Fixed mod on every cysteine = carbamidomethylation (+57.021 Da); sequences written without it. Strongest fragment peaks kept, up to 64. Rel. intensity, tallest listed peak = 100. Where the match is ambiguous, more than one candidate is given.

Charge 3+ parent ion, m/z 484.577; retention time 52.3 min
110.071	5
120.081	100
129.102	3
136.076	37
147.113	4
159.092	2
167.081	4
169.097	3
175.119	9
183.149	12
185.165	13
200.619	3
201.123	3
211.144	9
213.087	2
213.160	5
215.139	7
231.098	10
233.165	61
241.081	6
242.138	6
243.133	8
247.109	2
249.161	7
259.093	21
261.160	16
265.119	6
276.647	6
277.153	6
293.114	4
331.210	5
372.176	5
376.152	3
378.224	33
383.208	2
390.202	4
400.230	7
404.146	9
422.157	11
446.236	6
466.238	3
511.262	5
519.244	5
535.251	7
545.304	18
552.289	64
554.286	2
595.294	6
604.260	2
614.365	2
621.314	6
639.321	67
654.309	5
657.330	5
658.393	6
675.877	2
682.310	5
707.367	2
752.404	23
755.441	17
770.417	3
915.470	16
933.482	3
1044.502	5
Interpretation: FLEEYLSST(-h2o)PQR - 0.85
Modified residues: dehydration on T9 | Intensity explained: 75% | Bond coverage: 8 of 11 | From protein: Dolichyl-diphosphooligosaccharide--protein glycosyltransferase subunit DAD1 (Dad1, P61804) | Measured neutral mass: 1450.709 Da | Order not shown by the fragments: F1-L2, P10-Q11
Annotation:
- F immonium, 120.08
- Y immonium, 136.08
- y1, 175.12
- y3++, 200.62
- internal LS, 201.12
- internal LE-CO, 215.14
- internal EE-CO, 231.10
- a2, 233.17
- internal EE-H2O, 241.08
- y4++, 242.14
- internal LE, 243.13
- internal YL-CO, 249.16
- internal EE, 259.09
- b2, 261.16
- internal EY-CO, 265.12
- y5-H2O++, 276.65
- internal YL, 277.15
- internal EY, 293.11
- internal LEE, 372.18
- y3-NH3, 383.21
- b3, 390.20
- y3, 400.23
- internal EEY-H2O, 404.15
- internal EEY, 422.16
- y4-NH3, 466.24
- b4, 519.24
- y5-H2O, 552.29
- y6-H2O, 639.32
- a5, 654.31
- y6, 657.33
- b5, 682.31
- y7-H2O, 752.40
- y7, 770.42
- y8-H2O, 915.47
- y8, 933.48
- y9-H2O, 1044.50

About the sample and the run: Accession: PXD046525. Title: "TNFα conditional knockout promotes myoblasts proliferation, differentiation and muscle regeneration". The sample originates from Mus musculus. The sample: material: primary myoblasts; genotype: floxed control (Tnf flox); time: 2 days differentiation; extract: nuclear protein fraction. Protein cleavage by trypsin. The fragmentation method was HCD, and the measurements were made on Orbitrap Exploris 480.